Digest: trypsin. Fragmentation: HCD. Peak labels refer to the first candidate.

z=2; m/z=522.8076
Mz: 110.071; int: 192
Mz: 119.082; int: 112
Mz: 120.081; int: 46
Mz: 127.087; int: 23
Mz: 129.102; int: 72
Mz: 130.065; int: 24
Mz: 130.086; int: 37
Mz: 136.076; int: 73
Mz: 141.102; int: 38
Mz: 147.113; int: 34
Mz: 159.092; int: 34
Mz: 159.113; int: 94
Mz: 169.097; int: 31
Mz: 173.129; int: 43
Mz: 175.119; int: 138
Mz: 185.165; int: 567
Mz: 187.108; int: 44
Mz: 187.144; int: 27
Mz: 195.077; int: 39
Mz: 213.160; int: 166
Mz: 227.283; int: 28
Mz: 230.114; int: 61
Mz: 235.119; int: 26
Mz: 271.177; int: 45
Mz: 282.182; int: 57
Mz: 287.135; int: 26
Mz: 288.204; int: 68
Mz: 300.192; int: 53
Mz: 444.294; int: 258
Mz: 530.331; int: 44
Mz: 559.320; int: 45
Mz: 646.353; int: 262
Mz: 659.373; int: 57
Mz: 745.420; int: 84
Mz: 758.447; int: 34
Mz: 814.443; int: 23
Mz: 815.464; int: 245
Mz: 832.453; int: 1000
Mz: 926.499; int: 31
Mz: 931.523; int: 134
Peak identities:
175.119,y1
288.204,y2
444.294,y4
559.320,y5
646.353,y6
745.420,y7
832.453,y8
931.523,y9
213.160,b2
300.192,b3
271.177,y2-NH3
814.443,y8-H2O
282.182,b3-H2O
185.165,a2
159.113,int VS-CO
169.097,int VS-H2O
187.108,int VS
Candidates, best first:
  IVSVSDGVIR (0.99)
Mods: none
Precursor mass error: +3.0 ppm
Explained intensity: 70%
Precursor neutral mass: 1043.601 Da
Termini: one end was not made by the enzyme